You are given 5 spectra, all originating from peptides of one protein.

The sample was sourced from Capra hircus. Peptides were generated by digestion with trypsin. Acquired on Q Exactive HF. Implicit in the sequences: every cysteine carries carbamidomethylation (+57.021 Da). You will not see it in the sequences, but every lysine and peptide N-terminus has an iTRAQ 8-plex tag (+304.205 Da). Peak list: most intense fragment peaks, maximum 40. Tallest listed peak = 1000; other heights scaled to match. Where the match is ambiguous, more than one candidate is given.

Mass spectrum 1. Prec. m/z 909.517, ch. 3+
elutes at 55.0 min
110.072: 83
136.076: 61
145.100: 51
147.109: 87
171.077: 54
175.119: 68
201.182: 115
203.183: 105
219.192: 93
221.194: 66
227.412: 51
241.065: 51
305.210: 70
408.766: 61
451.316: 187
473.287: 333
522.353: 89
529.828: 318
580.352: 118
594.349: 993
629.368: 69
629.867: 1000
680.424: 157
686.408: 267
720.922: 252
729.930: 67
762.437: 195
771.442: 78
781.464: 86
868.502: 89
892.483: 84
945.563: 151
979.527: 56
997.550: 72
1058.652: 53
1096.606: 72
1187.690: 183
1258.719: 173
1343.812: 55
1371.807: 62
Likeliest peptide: RELLELEALSTAVESTGTAK
Assignment confidence: secure
Identified fragments:
- 305.210: tag ion
- 408.766: b(4) 2+
- 451.316: y(1)
- 473.287: b(5) 2+
- 522.353: y(2)
- 529.828: b(6) 2+
- 594.349: b(7) 2+
- 629.867: b(8) 2+
- 680.424: y(4)
- 686.408: b(9) 2+
- 720.922: b(10)-H2O 2+
- 729.930: b(10) 2+
- 771.442: b(11)-H2O 2+
- 781.464: y(5)
- 868.502: y(6)
- 945.563: b(5)
- 979.527: y(7)-H2O
- 997.550: y(7)
- 1058.652: b(6)
- 1096.606: y(8)
- 1187.690: b(7)
- 1258.719: b(8)
- 1343.812: a(9)
- 1371.807: b(9)

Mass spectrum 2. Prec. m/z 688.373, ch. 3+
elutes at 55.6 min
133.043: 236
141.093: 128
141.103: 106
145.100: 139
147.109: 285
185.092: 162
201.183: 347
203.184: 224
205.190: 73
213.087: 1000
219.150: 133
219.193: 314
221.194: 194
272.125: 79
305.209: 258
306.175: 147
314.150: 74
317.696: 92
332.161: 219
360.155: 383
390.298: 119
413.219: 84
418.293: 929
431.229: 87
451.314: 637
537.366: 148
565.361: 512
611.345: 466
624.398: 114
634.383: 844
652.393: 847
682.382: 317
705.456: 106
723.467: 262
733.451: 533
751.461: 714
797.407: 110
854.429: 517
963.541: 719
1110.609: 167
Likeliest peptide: LFSVPDFVGDACK
Assignment confidence: secure
Identified fragments:
- 133.043: Imm-C(cam)
- 185.092: PD-CO internal
- 213.087: PD internal
- 272.125: VGD internal
- 305.209: tag ion
- 306.175: y(2) 2+
- 360.155: PDF internal
- 390.298: a(1)
- 418.293: b(1)
- 431.229: FSVP internal
- 451.314: y(1)
- 537.366: a(2)
- 565.361: b(2)
- 611.345: y(2)
- 624.398: a(3)
- 634.383: b(3)-H2O
- 652.393: b(3)
- 682.382: y(3)
- 723.467: a(4)
- 733.451: b(4)-H2O
- 751.461: b(4)
- 797.407: y(4)
- 854.429: y(5)
- 963.541: b(6)
- 1110.609: b(7)

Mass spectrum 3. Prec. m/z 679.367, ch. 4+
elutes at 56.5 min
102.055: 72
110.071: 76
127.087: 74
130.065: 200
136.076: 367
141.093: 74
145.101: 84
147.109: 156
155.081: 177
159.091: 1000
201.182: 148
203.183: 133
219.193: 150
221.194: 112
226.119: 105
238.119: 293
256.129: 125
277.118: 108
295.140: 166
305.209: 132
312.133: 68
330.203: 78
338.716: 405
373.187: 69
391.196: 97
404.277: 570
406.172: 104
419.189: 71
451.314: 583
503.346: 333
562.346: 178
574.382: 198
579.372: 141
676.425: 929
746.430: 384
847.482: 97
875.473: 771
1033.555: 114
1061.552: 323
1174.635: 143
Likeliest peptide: VVAGDEWLFEGPGTYIPQK
Assignment confidence: secure
Identified fragments:
- 102.055: Imm-E
- 127.087: GP-CO internal
- 136.076: Imm-Y
- 155.081: GP internal
- 159.091: Imm-W
- 226.119: PQ internal
- 238.119: PGT-H2O internal
- 256.129: PGT internal
- 277.118: FE internal
- 305.209: tag ion
- 330.203: y(3)-NH3 2+
- 338.716: y(3) 2+
- 404.277: b(1)
- 419.189: PGTY internal
- 451.314: y(1)
- 503.346: b(2)
- 562.346: y(2)-NH3
- 574.382: b(3)
- 579.372: y(2)
- 676.425: y(3)
- 746.430: b(5)
- 847.482: a(6)
- 875.473: b(6)
- 1033.555: a(7)
- 1061.552: b(7)
- 1174.635: b(8)

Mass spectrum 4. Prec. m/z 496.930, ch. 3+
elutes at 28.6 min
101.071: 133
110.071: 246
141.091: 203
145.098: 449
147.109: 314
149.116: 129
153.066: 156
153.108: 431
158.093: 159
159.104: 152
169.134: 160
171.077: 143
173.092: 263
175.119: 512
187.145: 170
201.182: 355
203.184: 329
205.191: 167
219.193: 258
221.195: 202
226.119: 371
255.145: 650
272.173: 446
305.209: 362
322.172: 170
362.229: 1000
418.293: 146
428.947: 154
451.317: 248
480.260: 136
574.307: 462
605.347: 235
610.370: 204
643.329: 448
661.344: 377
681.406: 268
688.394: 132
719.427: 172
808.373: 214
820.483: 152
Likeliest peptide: GPDSM[Oxidation]ALPQPR
Assignment confidence: secure
Identified fragments:
- 101.071: Imm-Q
- 158.093: y(1)-NH3
- 175.119: y(1)
- 226.119: PQ internal
- 255.145: y(2)-NH3
- 272.173: y(2)
- 362.229: b(1)
- 480.260: y(4)-NH3
- 574.307: b(3)
- 610.370: y(5)
- 643.329: b(4)-H2O
- 661.344: b(4)
- 681.406: y(6)
- 808.373: b(5)

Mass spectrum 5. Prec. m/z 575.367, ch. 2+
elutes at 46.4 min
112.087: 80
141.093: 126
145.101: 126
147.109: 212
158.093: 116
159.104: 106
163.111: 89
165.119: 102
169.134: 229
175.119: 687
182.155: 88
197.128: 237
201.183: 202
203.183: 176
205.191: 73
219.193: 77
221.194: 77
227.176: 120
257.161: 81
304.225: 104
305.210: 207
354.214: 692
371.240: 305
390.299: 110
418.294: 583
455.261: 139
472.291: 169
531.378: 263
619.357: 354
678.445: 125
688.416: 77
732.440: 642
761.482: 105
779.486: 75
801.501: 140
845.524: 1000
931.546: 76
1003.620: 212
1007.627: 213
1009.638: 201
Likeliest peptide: ILFTPVR
Assignment confidence: probable
Identified fragments:
- 112.087: Imm-R-NH3
- 158.093: y(1)-NH3
- 169.134: PV-CO internal
- 175.119: y(1)
- 197.128: PV internal
- 257.161: y(2)-NH3
- 305.210: tag ion
- 354.214: y(3)-NH3
- 371.240: y(3)
- 390.299: a(1)
- 418.294: b(1)
- 455.261: y(4)-NH3
- 472.291: y(4)
- 531.378: b(2)
- 619.357: y(5)
- 678.445: b(3)
- 732.440: y(6)
- 761.482: b(4)-H2O
- 779.486: b(4)

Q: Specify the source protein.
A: Major vault protein (MVP, A0A452DVK6).

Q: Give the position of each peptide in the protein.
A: ILFTPVR (43-49), VVAGDEWLFEGPGTYIPQK (137-155), LFSVPDFVGDACK (561-573), GPDSMALPQPR (613-623), RELLELEALSTAVESTGTAK (704-723).

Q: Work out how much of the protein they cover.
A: 8% of the protein: 70 of 890 residues.